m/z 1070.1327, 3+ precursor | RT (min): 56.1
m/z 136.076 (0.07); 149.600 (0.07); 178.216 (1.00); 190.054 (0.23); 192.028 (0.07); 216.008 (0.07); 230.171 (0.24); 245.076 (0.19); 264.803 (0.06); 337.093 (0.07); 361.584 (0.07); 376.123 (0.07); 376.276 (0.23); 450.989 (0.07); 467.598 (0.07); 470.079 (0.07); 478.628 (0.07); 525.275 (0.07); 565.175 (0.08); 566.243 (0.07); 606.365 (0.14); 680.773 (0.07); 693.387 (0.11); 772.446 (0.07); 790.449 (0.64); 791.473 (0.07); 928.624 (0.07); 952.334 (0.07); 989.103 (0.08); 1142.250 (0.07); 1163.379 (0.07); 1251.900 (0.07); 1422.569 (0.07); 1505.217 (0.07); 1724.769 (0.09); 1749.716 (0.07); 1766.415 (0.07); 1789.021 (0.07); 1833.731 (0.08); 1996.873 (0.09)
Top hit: [+42.0106]-M[+15.9949]M[+15.9949]NNSNYSDASGLGLVDEADEMPSTEK[+229.1629] (very likely, 85%)
Modified residues: acetylation on the N-terminus, oxidation on M1, oxidation on M2 and a TMT 6/10/11-plex tag on K27 | Calculated monoisotopic mass: 3207.3733 Da | Precursor error: +0.9 ppm | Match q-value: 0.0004 | Taxon: Mus musculus
What each peak is: {"imm. Y": 136.076, "b(1)": 190.054, "tag ion": 230.171, "b(2)": 337.093, "y(1)": 376.276, "b(4)": 565.175, "y(3)": 606.365, "y(5)-H2O": 772.446, "y(5)": 790.449}

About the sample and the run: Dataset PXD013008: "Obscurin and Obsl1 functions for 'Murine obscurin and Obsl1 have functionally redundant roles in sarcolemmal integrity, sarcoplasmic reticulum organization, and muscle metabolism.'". Taxon: Mus musculus. Sample details: run type: fraction series; material: tibialis anterior muscle. Digestion protease: trypsin. Spectra were acquired by HCD fragmentation; the instrument was LTQ Orbitrap Elite.